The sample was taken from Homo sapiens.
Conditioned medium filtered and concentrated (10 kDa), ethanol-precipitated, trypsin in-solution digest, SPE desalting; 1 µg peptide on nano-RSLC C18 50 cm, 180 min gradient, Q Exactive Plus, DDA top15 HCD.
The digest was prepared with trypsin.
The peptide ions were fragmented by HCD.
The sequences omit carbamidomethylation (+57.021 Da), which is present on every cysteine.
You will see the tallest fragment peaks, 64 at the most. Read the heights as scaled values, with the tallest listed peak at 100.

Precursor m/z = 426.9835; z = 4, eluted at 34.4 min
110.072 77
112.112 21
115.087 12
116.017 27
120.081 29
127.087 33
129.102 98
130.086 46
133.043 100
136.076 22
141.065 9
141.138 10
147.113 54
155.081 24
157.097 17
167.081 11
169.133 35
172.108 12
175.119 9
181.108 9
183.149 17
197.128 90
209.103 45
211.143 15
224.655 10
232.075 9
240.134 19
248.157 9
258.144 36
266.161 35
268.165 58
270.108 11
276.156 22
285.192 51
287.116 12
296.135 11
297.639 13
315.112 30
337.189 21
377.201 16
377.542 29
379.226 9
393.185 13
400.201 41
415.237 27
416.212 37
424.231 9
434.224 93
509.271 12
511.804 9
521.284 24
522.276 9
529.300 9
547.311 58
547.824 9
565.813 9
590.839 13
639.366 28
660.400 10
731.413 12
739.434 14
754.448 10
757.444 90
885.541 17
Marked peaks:
y1 +K: 147.113
y2 +E: 276.156
y3 +T: 377.201
y4 +G: 434.224
y5 +L: 547.311
y7 +PL: 757.444
y7^2: 379.226
y8 +K: 885.541
y9^2 +H: 511.804
y11^2 +SA: 590.839
y12^2 +P: 639.366
b2 +[+26.0157]-IG: 197.128
b3 +A: 268.165
y1-18: 129.102
y1-17: 130.086
y2-18: 258.144
y4-18: 416.212
y4-17^2: 209.103
y5-18: 529.300
y7-18: 739.434
a1: 112.112
a2: 169.133
int. PL-28: 183.149
int. PL: 211.143
int. AC: 232.075
int. HK: 266.161
int. SAH: 296.135
int. SAHK: 424.231
int. PSAHK: 521.284
imm H: 110.072
imm C(cam): 133.043
Match: [+26.0157]-IGACPSAHKPLLGTEK - 85%
PTMs: an acetaldehyde adduct on the N-terminus | Theoretical neutral mass: 1703.9029 Da | Bonds covered: 12 of 15 | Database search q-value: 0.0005